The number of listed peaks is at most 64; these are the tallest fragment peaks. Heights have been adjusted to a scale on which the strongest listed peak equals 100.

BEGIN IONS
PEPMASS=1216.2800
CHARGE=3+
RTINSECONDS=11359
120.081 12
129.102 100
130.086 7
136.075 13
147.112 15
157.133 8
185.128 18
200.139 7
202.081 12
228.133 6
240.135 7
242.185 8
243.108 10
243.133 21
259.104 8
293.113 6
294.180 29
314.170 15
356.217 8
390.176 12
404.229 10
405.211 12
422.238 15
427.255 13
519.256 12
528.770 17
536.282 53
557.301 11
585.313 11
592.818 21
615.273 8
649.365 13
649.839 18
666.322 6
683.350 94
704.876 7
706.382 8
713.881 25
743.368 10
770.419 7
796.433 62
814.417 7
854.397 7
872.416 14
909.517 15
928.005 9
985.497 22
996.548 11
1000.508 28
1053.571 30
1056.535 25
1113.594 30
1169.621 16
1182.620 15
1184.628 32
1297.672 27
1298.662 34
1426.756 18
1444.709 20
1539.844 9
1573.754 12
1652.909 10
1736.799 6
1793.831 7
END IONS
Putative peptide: KPPTFGDASVIALELLNSGYEFDEGSIIFNQFK, very strong
Formula: C169H252N38O52 | Monoisotopic mass: 3645.8243 Da | Bonds covered: 22 of 32 | Protein: ATP synthase F(1) complex subunit gamma, mitochondrial (Atp5f1c, Q91VR2) | Species: Mus musculus | Order taken from the database: K1-D7, A8-V10, N17-S18, F22-D23
Annotation:
immonium F 120.081
y1-H2O 129.102
y1-NH3 130.086
immonium Y 136.075
y1 147.112
internal-IA-CO 157.133
internal-IA 185.128
internal-LN-CO 200.139
internal-NS 202.081
internal-LN 228.133
internal-NQ 243.108
internal-LE 243.133
internal-NSG 259.104
internal-YE 293.113
y2 294.180
internal-ALE 314.170
internal-LEL 356.217
internal-FNQ 390.176
y3-H2O 404.229
y3-NH3 405.211
y3 422.238
internal-IALE 427.255
y4-NH3 519.256
y4 536.282
b11^2 557.301
b12^2 592.818
internal-PPTFGD 615.273
b13^2 649.365
y5-NH3 666.322
y5 683.350
b14-H2O^2 704.876
b14^2 713.881
b7 743.368
b15^2 770.419
y6 796.433
y7 909.517
y8 996.548
b10 1000.508
y9 1053.571
b11 1113.594
y10 1182.620
b12 1184.628
b14 1426.756
y12 1444.709
b15 1539.844
y13 1573.754
b16 1652.909
y14 1736.799
y15 1793.831

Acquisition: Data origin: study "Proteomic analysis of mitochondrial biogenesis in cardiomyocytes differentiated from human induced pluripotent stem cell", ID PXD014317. The study's record names Homo sapiens and Mus musculus. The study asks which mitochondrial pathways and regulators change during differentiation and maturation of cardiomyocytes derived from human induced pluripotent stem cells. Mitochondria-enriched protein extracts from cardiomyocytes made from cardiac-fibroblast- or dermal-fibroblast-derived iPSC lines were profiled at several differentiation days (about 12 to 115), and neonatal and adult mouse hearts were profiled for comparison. Recorded for this sample: material: heart; time: adult (90 days); extract: mitochondria-enriched protein extract. Digested with trypsin. The peptides were measured on Q Exactive.